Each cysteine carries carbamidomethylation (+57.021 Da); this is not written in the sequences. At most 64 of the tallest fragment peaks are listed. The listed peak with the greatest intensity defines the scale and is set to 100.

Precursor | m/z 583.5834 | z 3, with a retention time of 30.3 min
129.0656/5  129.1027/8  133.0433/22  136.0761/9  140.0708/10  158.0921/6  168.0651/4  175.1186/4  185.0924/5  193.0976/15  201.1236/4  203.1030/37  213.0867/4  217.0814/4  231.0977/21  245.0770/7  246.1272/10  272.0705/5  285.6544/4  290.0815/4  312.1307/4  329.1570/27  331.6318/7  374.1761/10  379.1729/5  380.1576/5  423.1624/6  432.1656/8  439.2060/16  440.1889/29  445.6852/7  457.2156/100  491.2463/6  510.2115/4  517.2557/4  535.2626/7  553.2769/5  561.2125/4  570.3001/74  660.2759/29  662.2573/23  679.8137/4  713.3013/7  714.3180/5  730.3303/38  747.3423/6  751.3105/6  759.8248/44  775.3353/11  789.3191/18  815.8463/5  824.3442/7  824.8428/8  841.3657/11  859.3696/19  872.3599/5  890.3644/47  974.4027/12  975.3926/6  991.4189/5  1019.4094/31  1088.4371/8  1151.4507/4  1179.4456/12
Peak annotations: y1 175.1186 | y3 329.1570 | y4 457.2156 | y5 570.3001 | y5^2 285.6544 | y6 730.3303 | y7 859.3696 | y8 974.4027 | y11^2 679.8137 | y12^2 759.8248 | y13^2 824.3442 | b2 231.0977 | b5 662.2573 | b5^2 331.6318 | b6 775.3353 | b7 890.3644 | b7^2 445.6852 | b8 1019.4094 | b8^2 510.2115 | b9 1179.4456 | y1-NH3 158.0921 | y3-NH3 312.1307 | y4-H2O 439.2060 | y4-NH3 440.1889 | y5-NH3 553.2769 | y6-NH3 713.3013 | y7-H2O 841.3657 | y12-NH3^2 751.3105 | y13-NH3^2 815.8463 | b2-H2O 213.0867 | b6-H2O^2 379.1729 | b7-H2O 872.3599 | a2 203.1030 | a6 747.3423 | a8 991.4189 | a9 1151.4507 | int(DE-CO) 217.0814 | int(DE) 245.0770 | int(EC-H2O) 272.0705 | int(EC) 290.0815 | int(CRD) 432.1656 | int(ECRD) 561.2125 | imm. C(cam) 133.0433 | y13^2 M+1 824.8428
Proposed sequence: TECRDIDECLQN[Ammonia-loss]GR
Confidence: 70%
Also possible: none
Measured neutral mass: 1747.728 Da

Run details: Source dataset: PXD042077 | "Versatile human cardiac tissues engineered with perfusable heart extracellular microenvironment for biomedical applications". The sample analysed here came from Sus scrofa domesticus. Porcine hearts decellularized and processed to ECM hydrogel; bottom-up proteomics digestion; LC-MS/MS on Q Exactive HF. The sample: material: decellularized heart extracellular matrix hydrogel. The digestion used trypsin. Recorded with HCD fragmentation (instrument: Q Exactive HF).